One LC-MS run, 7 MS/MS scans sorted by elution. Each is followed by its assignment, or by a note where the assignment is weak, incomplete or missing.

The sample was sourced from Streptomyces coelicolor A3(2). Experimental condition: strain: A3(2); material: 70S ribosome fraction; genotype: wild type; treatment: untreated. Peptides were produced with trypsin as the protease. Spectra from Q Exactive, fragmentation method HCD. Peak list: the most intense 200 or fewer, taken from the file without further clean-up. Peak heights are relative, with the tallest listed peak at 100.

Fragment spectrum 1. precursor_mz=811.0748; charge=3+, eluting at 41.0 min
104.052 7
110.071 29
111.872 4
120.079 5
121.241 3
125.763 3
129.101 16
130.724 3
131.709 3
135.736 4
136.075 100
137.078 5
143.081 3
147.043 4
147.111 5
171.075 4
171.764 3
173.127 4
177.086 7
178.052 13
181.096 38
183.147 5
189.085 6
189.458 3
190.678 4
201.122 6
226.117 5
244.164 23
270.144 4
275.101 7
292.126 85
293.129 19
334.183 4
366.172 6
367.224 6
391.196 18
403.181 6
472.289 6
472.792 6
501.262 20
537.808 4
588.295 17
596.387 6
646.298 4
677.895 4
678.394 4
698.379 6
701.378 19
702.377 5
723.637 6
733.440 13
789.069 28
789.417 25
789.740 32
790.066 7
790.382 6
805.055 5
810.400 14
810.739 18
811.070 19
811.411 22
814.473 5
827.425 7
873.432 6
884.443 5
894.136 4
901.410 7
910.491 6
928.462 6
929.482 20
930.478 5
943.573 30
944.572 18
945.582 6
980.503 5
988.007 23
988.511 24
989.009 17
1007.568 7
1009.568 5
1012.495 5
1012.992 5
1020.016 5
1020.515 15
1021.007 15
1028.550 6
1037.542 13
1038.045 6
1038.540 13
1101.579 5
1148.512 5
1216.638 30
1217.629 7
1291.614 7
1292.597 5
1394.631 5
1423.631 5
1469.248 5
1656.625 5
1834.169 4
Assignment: YQVPERFEGGQMPLHM(ox)RLPK at M+2 (75%)
Observed mass: 2430.203 Da (M+2 peak)
Matched peaks:
ion	m/z
immonium M	104.052
immonium H	110.071
immonium F	120.079
y1-H2O	129.101
immonium Y	136.075
immonium Y isotope	137.078
y1	147.111
y2	244.164
b2-NH3	275.101
b2	292.126
b2 isotope	293.129
b3	391.196
y5-CH4SO	596.387
b11^2+	646.298
y6-CH4SO	733.440
prec-CH4SO^3+	789.069
y8-CH4SO	943.573
y8-CH4SO isotope	944.572
y8-CH4SO 2nd isotope	945.582
y17-CH4SO^2+	988.007
y17-CH4SO^2+ isotope	988.511
y17-CH4SO^2+ 2nd isotope	989.009
y8	1007.568
y17^2+	1020.016
y17^2+ isotope	1020.515
b11	1291.614

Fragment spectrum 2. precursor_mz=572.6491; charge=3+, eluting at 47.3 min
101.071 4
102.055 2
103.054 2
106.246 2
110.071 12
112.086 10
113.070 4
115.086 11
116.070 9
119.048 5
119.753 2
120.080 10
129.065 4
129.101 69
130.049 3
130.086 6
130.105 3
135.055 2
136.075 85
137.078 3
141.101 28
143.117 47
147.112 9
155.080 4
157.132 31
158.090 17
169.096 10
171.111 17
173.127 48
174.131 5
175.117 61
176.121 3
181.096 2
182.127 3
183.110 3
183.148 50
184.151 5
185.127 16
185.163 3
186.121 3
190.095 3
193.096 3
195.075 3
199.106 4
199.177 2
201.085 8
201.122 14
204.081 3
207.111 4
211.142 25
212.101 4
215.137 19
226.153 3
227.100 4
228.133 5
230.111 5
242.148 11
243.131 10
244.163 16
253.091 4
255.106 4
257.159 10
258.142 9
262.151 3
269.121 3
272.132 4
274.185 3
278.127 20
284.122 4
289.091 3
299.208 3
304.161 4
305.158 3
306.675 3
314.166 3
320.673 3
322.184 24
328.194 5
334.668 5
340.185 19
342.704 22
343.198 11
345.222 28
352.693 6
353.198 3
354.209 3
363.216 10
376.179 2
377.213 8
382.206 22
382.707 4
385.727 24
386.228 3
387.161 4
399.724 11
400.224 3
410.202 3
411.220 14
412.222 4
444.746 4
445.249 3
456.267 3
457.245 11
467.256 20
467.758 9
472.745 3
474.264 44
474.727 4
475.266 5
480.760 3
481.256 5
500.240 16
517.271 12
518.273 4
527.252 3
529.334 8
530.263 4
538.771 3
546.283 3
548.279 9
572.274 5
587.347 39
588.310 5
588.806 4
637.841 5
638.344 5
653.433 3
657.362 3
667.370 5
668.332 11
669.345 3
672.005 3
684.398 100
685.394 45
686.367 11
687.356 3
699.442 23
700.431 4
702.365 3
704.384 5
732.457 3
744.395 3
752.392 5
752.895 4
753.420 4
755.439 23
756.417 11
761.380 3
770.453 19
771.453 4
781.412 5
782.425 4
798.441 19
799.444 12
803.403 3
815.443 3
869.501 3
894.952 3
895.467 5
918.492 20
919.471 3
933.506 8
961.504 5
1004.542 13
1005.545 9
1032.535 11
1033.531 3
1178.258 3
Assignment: IDRDK(cam)LYAPLEAVR (55%); or (cam)-IDRDKLYAPLEAVR (15%)
Observed mass: 1714.925 Da
Matched peaks (top candidate):
ion	m/z
immonium E	102.055
immonium R-NH3	112.086
immonium Y	136.075
immonium Y isotope	137.078
y1-NH3	158.090
y1	175.117
y1 isotope	176.121
a2	201.122
y2-NH3	257.159
y2	274.185
y3-NH3	328.194
b5-NH3^2+	334.668
int(PLE)	340.185
y6^2+	342.704
y3	345.222
int(DRD)	387.161
b6^2+	399.724
b6^2+ isotope	400.224
int(APLE)	411.220
int(APLE) isotope	412.222
int(RDK(cam))	457.245
b7-NH3^2+	472.745
y4	474.264
y4 isotope	475.266
b7^2+	481.256
b4	500.240
int(DRDK(cam))	572.274
y5	587.347
y11-H2O^2+	657.362
y6-NH3	667.370
b5-NH3	668.332
y6	684.398
b11^2+	686.367
y7	755.439
b6-NH3	781.412
b6	798.441
b6 isotope	799.444
y8	918.492
a7	933.506
b7	961.504
a8	1004.542
a8 isotope	1005.545
b8	1032.535
b8 isotope	1033.531

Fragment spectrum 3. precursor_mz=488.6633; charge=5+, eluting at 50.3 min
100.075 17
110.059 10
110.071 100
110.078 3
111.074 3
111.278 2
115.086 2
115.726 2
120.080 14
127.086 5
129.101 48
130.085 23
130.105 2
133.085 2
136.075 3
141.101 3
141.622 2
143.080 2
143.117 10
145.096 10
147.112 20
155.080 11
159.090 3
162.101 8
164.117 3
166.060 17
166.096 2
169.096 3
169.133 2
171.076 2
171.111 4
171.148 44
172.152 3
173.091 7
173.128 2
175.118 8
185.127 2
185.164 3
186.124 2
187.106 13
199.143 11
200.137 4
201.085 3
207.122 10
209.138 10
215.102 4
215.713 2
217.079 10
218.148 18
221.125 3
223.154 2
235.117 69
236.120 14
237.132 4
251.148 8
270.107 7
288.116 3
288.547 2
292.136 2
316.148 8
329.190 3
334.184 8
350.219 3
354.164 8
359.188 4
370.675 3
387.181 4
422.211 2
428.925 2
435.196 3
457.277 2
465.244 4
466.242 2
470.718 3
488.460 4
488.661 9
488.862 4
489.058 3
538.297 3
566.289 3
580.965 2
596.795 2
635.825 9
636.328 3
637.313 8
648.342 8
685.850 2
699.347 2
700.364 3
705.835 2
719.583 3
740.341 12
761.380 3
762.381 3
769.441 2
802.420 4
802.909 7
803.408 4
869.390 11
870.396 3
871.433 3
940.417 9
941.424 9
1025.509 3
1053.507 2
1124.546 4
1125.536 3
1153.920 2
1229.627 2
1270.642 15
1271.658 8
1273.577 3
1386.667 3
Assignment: VVATDVIHPHVPANRWDEAIAK at M+1 (90%)
Observed mass: 2438.280 Da (M+1 peak)
Matched peaks:
ion	m/z
immonium H	110.071
immonium H isotope	111.074
y1-H2O	129.101
y1-NH3	130.085
y1-H2O isotope	130.105
y1	147.112
immonium W	159.090
a2	171.148
a2 isotope	172.152
b2	199.143
y2-H2O	200.137
y2	218.148
int(ATD-H2O)	270.107
int(ATD)	288.116
int(TDV)	316.148
int(PHV)	334.184
int(VIH)	350.219
int(VATD)	387.181
int(DVIH)	465.244
prec^5+	488.460
prec^5+ isotope	488.661
prec^5+ 2nd isotope	488.862
prec^5+ 3rd isotope	489.058
y15^3+	580.965
y11^2+	635.825
y11^2+ isotope	636.328
int(PANRWD)	740.341
y14^2+	802.420
y11	1270.642

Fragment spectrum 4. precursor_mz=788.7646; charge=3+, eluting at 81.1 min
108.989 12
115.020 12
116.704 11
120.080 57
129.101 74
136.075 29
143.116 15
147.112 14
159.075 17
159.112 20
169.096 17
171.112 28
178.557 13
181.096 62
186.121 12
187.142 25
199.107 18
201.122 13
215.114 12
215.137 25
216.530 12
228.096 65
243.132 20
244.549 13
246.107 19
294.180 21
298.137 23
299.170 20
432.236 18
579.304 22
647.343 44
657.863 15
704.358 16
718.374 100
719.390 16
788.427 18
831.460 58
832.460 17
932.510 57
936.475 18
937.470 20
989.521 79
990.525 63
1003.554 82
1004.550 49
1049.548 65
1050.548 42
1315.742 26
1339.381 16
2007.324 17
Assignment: TGSGKTLSFGLPTLATLAGGRTEK at M+1 (90%)
Observed mass: 2363.272 Da (M+1 peak)
Matched peaks:
ion	m/z
immonium F	120.080
y1-H2O	129.101
int(GL-CO)	143.116
y1	147.112
b2	159.075
int(GL)	171.112
int(PT-H2O)	181.096
int(GK)	186.121
int(TL-CO)	187.142
int(PT)	199.107
int(LS)	201.122
int(TL)	215.137
b3-H2O	228.096
b3	246.107
int(LAGG)	299.170
y6	647.343
y13^2+	657.863
y7	718.374
prec^3+	788.427
y8	831.460
y8 isotope	832.460
y9	932.510
b10	936.475
y10	1003.554
y10 isotope	1004.550
b11	1049.548
b11 isotope	1050.548

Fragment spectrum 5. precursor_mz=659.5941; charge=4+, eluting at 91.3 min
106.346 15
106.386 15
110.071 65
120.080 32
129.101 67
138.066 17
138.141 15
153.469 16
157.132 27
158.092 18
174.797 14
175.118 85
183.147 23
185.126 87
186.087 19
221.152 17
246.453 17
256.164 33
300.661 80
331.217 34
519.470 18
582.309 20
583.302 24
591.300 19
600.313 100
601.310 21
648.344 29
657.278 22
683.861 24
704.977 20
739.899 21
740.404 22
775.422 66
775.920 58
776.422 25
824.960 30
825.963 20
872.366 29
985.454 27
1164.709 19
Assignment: AGVQDEGSQLVALALANAPLDGPDRR at M+2 (90%)
Observed mass: 2634.347 Da (M+2 peak)
Matched peaks:
ion	m/z
int(AL-CO)	157.132
y1-NH3	158.092
y1	175.118
int(AL)	185.126
int(AN)	186.087
int(ALA)	256.164
y5^2+	300.661
y2	331.217
y5-H2O	582.309
y11^2+	591.300
y5	600.313
b7	657.278
y14^2+	739.899
y14^2+ isotope	740.404
y15^2+	775.422
y15^2+ isotope	775.920
y15^2+ 2nd isotope	776.422
y16^2+	824.960
b9	872.366
b10	985.454

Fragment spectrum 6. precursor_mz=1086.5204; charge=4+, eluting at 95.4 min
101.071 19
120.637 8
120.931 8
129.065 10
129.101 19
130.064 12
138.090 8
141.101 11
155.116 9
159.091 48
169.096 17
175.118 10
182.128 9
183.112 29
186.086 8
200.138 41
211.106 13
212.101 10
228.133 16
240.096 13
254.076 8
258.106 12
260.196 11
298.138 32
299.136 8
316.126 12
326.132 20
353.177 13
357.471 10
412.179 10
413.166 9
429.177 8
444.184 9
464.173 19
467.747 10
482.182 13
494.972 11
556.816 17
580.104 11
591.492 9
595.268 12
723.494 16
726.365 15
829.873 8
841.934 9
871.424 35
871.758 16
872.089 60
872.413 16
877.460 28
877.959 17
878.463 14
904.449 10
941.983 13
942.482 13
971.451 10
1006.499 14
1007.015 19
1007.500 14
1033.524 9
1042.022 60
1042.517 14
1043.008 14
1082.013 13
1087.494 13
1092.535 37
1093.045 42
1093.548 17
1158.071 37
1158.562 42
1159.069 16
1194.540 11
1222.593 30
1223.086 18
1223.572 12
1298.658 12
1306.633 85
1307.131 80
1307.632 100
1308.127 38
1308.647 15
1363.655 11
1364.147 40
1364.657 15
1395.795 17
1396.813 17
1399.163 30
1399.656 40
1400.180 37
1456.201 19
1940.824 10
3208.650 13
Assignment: QVDSSLLDEWEQLANPAEMTAEEAQEKADQVRPVTANAR at M+3 (85%)
Observed mass: 4342.052 Da (M+3 peak)
Matched peaks:
ion	m/z
a1	101.071
int(PA-CO)	141.101
immonium W	159.091
int(PA)	169.096
y1	175.118
int(AN)	186.086
a2	200.138
b2-NH3	211.106
int(NP)	212.101
b2	228.133
int(EQ-H2O)	240.096
int(EQ)	258.106
int(PAE)	298.138
int(EW)	316.126
b3-NH3	326.132
b4-H2O	412.179
b4-NH3	413.166
int(PAEM)	429.177
int(WEQ)	444.184
b7-NH3	726.365
y15^2+	841.934
y24^3+	871.424
y24^3+ isotope	871.758
y24^3+ 2nd isotope	872.089
y16^2+	877.460
y16^2+ isotope	877.959
y16^2+ 2nd isotope	878.463
y17^2+	941.983
y17^2+ isotope	942.482
y18^2+	1006.499
y19-NH3^2+	1033.524
y19^2+	1042.022
y19^2+ isotope	1042.517
y20^2+	1092.535
y20^2+ isotope	1093.045
y20^2+ 2nd isotope	1093.548
y21^2+	1158.071
y22^2+	1222.593
y22^2+ isotope	1223.086
y24^2+	1306.633
y24^2+ isotope	1307.131
y24^2+ 2nd isotope	1307.632
y24^2+ 3rd isotope	1308.127
y25^2+	1363.655
y25^2+ isotope	1364.147
y25^2+ 2nd isotope	1364.657
y26^2+	1399.163
y26^2+ isotope	1399.656

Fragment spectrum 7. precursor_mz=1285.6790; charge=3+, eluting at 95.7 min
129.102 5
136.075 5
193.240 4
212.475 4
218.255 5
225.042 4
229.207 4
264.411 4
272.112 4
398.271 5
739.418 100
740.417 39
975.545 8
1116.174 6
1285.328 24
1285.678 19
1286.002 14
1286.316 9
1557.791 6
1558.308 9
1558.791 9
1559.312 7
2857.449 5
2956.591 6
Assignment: KLGVYLEATPAEFQEGVVTRAELNALQADPPAWLR at M+2 (60%)
Observed mass: 3854.015 Da (M+2 peak)
Matched peaks:
ion	m/z
immonium Y	136.075
b4	398.271
y6	739.418
y6 isotope	740.417
b9	975.545
b29^2+	1557.791